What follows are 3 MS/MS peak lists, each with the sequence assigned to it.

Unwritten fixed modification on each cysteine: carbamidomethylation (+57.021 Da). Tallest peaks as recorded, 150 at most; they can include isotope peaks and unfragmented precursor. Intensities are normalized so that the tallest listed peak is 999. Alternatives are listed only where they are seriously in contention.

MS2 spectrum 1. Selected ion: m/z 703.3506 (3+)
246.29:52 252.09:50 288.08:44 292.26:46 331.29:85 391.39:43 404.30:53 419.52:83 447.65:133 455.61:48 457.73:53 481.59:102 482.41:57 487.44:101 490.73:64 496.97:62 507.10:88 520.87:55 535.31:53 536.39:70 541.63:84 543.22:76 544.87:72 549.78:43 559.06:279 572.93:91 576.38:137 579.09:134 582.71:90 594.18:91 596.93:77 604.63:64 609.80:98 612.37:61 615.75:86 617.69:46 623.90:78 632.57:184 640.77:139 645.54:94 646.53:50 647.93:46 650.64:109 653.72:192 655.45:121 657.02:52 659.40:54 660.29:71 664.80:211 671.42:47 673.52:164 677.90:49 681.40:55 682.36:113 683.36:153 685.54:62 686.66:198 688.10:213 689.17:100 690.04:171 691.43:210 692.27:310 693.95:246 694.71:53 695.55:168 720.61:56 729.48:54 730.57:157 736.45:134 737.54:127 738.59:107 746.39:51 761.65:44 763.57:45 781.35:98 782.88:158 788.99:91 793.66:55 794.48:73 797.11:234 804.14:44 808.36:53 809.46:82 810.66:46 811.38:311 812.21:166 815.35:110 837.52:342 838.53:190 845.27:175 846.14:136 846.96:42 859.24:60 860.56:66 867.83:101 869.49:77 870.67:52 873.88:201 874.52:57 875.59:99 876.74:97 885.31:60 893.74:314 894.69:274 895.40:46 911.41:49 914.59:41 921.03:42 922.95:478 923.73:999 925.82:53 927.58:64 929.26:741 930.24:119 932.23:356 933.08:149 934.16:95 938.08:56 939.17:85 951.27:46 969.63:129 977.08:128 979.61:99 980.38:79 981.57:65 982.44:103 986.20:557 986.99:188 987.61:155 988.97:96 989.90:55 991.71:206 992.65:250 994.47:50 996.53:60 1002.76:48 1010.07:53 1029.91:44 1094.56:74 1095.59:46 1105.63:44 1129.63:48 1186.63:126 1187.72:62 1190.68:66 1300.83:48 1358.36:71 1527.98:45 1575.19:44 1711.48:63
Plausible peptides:
  HNAIVCNIGHFDNEIQVK	almost certain
Molecular formula: C91H142N28O28S | Calculated mass: 2107.0269 Da | Error: +1.5 ppm | Bonds covered: 13 of 17 | Protein match: Adenosylhomocysteinase (ACA1_054200, L8H6B5) | Organism: Acanthamoeba castellanii
Interpreted peaks:
246.29 y2
252.09 b2
481.59 b9-H2O^2
487.44 y4
535.31 b5
541.63 b14^3
559.06 b10^2
594.18 y10^2
632.57 b11^2
650.64 y11^2
690.04 b12^2
695.55 b6
730.57 y6
809.46 b7
810.66 b7 isotope
811.38 b14^2
893.74 y15^2
929.26 y16^2
932.23 b16^2
979.61 b9
986.20 y17^2
992.65 y8
1129.63 y9
1186.63 y10
1187.72 y10 isotope

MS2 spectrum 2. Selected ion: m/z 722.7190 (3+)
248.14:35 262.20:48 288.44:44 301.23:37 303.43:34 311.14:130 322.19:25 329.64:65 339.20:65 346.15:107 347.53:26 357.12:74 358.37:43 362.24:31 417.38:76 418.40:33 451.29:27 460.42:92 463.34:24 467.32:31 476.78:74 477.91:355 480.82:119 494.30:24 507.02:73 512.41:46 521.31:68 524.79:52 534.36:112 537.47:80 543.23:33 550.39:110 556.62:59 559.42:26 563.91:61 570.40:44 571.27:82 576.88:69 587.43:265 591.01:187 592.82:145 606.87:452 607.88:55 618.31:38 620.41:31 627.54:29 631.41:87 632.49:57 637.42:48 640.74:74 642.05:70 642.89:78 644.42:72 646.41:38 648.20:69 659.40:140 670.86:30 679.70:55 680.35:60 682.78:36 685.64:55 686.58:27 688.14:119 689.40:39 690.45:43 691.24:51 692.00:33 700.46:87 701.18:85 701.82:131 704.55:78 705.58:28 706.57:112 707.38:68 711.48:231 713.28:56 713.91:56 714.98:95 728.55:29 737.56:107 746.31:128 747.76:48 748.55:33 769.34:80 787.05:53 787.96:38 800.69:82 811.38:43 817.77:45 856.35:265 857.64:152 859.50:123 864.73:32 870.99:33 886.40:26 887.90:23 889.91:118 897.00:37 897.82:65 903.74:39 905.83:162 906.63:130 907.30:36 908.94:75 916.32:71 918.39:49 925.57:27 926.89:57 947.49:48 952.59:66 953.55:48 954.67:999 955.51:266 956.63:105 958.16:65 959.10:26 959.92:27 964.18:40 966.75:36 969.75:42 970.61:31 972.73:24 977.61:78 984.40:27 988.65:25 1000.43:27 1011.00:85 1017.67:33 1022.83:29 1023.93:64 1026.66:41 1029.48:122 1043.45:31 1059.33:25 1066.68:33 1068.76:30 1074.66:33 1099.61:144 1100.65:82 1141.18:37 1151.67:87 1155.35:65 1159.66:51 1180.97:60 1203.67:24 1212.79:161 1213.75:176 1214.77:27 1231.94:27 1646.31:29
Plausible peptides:
  EAGVPDGVINFIPGDPQLVTK	highly likely
Molecular formula: C98H156N24O31 | Calculated mass: 2165.1368 Da | Error: -0.8 ppm | Bonds covered: 8 of 20 | Protein match: Multifunctional fusion protein (ACA1_224360, L8GT08) | Organism: Acanthamoeba castellanii
Interpreted peaks:
460.42 y4
477.91 y9^2
534.36 y10^2
550.39 b11^2
606.87 b12^2
685.64 y6
686.58 y6 isotope
800.69 y7
857.64 y8
905.83 y17^2
952.59 b10
953.55 b10 isotope
954.67 y9
955.51 y9 isotope
1011.00 b20^2 or y20-NH3^2
1099.61 b11
1100.65 b11 isotope
1212.79 b12

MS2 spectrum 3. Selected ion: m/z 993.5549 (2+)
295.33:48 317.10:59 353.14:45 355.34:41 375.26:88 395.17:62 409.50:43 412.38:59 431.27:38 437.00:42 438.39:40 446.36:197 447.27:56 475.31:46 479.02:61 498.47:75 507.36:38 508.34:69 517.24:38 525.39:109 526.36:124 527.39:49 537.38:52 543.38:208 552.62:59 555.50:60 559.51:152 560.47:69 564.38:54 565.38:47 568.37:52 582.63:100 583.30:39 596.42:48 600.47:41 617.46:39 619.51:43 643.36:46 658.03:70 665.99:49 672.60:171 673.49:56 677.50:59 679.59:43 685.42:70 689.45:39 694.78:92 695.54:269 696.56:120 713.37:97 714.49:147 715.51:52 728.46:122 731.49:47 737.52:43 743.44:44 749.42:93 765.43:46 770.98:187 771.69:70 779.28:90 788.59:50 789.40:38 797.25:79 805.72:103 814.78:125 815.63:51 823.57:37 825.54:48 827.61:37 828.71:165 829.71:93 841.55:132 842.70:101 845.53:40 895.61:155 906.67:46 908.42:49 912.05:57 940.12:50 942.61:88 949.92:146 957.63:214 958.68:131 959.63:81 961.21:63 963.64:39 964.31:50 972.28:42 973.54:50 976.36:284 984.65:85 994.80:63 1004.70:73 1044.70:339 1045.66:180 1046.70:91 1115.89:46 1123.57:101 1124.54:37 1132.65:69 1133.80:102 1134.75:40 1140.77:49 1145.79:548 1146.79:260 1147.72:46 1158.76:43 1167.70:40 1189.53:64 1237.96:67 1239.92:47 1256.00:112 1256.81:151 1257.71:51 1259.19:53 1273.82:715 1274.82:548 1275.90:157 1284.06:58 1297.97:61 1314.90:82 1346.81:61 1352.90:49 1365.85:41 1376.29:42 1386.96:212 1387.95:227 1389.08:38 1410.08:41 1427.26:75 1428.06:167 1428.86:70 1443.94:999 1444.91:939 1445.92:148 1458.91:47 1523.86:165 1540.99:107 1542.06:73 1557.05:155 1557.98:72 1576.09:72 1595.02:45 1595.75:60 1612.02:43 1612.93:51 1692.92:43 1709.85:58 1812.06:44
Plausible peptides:
  LGSTAIGIQTSEGVILAVEK	highly likely
Molecular formula: C87H152N22O30 | Calculated mass: 1985.1045 Da | Error: -4.6 ppm | Bonds covered: 14 of 19 | Protein match: Proteasome subunit alpha type (ACA1_389440, L8GES1) | Organism: Acanthamoeba castellanii
Interpreted peaks:
375.26 y3
412.38 b5-H2O
446.36 y4
447.27 y4 isotope
525.39 b6-H2O
543.38 b6
559.51 y5
560.47 y5 isotope
600.47 b7
672.60 y6
673.49 y6 isotope
695.54 b8-H2O
696.56 b8-H2O isotope
771.69 y7
779.28 y15^2
805.72 y16-H2O^2
814.78 y16^2
823.57 b9-H2O
828.71 y8
829.71 y8 isotope
841.55 b9
942.61 b10
957.63 y9
958.68 y9 isotope
984.65 prec-H2O^2
1044.70 y10
1045.66 y10 isotope
1140.77 b12-H2O
1145.79 y11
1146.79 y11 isotope
1158.76 b12
1256.81 y12-NH3
1257.71 y12-NH3 isotope
1273.82 y12
1274.82 y12 isotope
1314.90 b14
1386.96 y13
1387.95 y13 isotope
1428.06 b15
1428.86 b15 isotope
1443.94 y14
1444.91 y14 isotope
1540.99 b16
1542.06 b16 isotope
1557.05 y15
1557.98 y15 isotope
1595.02 b17-NH3
1612.02 b17
1612.93 b17 isotope

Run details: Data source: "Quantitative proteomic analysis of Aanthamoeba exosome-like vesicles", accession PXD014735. The sample analysed here came from Acanthamoeba castellanii. The study characterises extracellular vesicles released by the free-living amoeba Acanthamoeba castellanii and tests their effects on host cells. Vesicles purified from culture supernatant were profiled by label-free LC-MS/MS proteomics in a single run. Recorded for this sample: strain: ATCC 30010; material: extracellular vesicles from culture supernatant; medium: PYG medium (proteose peptone yeast extract glucose); extract: exosome-like vesicle protein, trypsin digest, desalted. Cleavage enzyme: trypsin. Instrument = LTQ Orbitrap; fragmentation = CID. Expect fragment mass errors of up to 0.5 m/z.